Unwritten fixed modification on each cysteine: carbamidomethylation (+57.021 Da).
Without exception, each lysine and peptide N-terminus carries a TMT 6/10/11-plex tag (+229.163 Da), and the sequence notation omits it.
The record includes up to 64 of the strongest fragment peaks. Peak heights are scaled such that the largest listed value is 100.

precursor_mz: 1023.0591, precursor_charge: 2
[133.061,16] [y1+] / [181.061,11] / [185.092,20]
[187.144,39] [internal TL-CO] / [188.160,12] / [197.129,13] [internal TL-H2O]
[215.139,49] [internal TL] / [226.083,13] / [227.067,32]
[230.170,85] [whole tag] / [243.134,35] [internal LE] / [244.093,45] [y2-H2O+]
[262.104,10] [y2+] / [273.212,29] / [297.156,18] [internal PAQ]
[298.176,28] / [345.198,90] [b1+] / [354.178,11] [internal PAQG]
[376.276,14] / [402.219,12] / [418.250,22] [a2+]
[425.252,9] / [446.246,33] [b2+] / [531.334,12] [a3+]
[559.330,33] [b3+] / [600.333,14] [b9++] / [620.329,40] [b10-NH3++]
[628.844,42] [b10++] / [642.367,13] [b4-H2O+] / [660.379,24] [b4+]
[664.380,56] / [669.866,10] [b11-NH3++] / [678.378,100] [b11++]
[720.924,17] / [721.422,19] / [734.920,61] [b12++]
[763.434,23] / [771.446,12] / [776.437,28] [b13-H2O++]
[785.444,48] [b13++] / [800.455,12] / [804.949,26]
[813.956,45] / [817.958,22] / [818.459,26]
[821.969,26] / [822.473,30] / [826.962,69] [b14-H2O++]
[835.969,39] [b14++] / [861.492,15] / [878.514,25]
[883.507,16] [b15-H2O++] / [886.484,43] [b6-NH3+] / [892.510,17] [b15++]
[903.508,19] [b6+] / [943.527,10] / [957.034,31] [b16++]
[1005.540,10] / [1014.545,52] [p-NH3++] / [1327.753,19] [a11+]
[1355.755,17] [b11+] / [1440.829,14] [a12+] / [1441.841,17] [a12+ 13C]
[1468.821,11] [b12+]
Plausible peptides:
1) DTLTSRPAQGVITTLEN (secure)
Modifications: only the fixed ones
Monoisotopic mass: 2044.1003 Da
Mass error: +1.6 ppm
Share of listed intensity explained: 69%
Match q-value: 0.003
Protein: Fibronectin (Fn1, P11276)
Precursor neutral mass: 2044.104 Da
Termini: one end was not made by the enzyme
Residues the ladder does not order: S5-R6, P7-Q9

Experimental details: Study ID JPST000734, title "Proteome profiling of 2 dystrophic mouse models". Taxonomy: Mus musculus. Conditions of this sample: strain: C57BL/6 background; material: tibialis anterior muscle; health: mixed: healthy and Duchenne muscular dystrophy models; time: 16 weeks of age; multiplexed genotypes: wild type, mdx, mdx52 (3 mice each); fraction: IEF fraction 37. Protease used: trypsin. Data were collected with HCD fragmentation on Q Exactive.